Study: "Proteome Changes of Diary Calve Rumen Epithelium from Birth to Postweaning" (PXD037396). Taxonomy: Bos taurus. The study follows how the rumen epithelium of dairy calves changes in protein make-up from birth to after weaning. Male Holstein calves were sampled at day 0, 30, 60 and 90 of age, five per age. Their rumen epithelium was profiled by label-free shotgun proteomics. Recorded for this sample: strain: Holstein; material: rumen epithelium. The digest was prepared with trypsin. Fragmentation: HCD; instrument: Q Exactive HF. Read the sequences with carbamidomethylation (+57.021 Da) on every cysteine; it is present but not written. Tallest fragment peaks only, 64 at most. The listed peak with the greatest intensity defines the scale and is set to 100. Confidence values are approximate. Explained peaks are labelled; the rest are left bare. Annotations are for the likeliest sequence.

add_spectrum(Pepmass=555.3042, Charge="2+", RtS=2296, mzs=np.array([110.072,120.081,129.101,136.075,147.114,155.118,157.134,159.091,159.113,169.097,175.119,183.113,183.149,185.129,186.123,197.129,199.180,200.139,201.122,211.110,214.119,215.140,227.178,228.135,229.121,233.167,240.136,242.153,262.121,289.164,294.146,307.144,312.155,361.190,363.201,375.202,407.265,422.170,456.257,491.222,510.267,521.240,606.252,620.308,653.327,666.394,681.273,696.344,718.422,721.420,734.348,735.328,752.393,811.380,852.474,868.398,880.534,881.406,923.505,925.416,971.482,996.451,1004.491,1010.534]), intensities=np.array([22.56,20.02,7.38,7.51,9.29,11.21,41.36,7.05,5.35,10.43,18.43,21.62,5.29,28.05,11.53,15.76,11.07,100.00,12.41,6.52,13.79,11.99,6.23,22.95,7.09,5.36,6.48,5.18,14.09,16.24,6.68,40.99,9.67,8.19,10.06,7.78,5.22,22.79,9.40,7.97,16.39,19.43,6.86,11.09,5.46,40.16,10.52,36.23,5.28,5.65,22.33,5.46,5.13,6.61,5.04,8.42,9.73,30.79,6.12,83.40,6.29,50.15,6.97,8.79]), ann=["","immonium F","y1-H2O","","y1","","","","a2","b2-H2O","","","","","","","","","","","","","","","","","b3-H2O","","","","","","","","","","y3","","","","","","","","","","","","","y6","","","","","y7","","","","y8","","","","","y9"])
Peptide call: VSAMQSVFLK - 90%
Modified residues: none; Intensity explained: 9%; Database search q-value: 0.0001; Protein's organism: Bos taurus; Measured neutral mass: 1108.594 Da